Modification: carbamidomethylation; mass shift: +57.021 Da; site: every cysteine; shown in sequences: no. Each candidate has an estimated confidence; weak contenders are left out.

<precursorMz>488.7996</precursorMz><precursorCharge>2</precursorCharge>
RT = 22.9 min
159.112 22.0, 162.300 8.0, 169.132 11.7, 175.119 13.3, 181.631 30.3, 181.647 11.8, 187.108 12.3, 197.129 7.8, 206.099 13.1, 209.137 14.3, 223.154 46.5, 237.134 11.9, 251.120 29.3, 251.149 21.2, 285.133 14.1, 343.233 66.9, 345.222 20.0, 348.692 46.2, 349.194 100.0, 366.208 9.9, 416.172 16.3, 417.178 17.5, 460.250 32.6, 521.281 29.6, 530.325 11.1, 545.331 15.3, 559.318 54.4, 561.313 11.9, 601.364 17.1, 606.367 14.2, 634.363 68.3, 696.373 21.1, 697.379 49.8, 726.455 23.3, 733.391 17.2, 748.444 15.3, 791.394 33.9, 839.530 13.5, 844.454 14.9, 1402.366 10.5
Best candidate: HINVGIPVK (confidence 0.99)
Mods: none
Calculated monoisotopic mass: 975.5866 Da
Precursor error: -1.9 ppm
Bonds covered: 5 of 8
From protein: 5'-3' exoribonuclease 1 (XRN1, P22147)
Residues: 1014-1022
Taxon: Saccharomyces cerevisiae
Order not shown by the fragments: N3-G5, V8-K9
Peak annotations:
634.363  b6
343.233  y3
223.154  a2
521.281  b5
726.455  y7
251.149  b2
606.367  a6
839.530  y8
366.208  b7^2

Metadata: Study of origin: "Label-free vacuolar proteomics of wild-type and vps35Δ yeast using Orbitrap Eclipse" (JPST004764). The biological material was derived from Saccharomyces cerevisiae. The sample: strain: BY4741; material: isolated vacuoles; genotype: vps35 deletion; time: stationary phase. The peptides come from proteins digested with trypsin. The instrument was Orbitrap Eclipse, and the fragmentation method was HCD.